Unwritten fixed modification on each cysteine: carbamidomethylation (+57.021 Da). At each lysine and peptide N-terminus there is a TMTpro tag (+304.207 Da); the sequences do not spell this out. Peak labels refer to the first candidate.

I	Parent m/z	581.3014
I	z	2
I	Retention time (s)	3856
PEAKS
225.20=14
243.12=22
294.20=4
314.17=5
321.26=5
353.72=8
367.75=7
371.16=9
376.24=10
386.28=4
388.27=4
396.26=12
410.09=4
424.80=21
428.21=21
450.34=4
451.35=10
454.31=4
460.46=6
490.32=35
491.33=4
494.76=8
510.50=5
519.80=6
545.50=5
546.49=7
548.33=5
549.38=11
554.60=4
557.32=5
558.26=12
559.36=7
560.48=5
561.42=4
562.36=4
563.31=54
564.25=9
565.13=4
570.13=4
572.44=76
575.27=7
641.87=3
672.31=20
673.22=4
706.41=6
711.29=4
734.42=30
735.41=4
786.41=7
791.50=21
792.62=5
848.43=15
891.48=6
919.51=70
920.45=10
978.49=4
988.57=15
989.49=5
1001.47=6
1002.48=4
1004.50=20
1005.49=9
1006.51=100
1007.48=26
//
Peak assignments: 225.20 (y2-H2O), 243.12 (y2), 314.17 (y3), 371.16 (y4), 376.24 (b1), 410.09 (y5-H2O), 428.21 (y5), 490.32 (b2), 491.33 (b2 isotope), 557.32 (y6-H2O), 572.44 (precursor-H2O 2+), 575.27 (y6), 672.31 (y7), 673.22 (y7 isotope), 706.41 (a4), 734.42 (b4), 735.41 (b4 isotope), 786.41 (y8), 791.50 (b5), 792.62 (b5 isotope), 848.43 (b6), 891.48 (a7), 919.51 (b7), 920.45 (b7 isotope), 978.49 (a8), 988.57 (b8-H2O), 1006.51 (b8), 1007.48 (b8 isotope)
Peptide call: ANPFGGASH - 0.99
Modified residues: only the fixed ones | Molecular formula: C45[13C]7H77N13[15N]2O15 | Precursor mass error: -1.4 ppm | Share of listed intensity explained: 65% | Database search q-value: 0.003 | Taxon: Homo sapiens | Termini: one end was not made by the enzyme | Order not shown by the fragments: none

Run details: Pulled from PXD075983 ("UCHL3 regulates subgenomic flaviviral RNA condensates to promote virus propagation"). Sampled organism(s): Homo sapiens. Digestion of the proteins employed trypsin. The fragmentation method was CID, and the measurements were made on Q Exactive HF. Expect fragment mass errors of up to 0.5 m/z.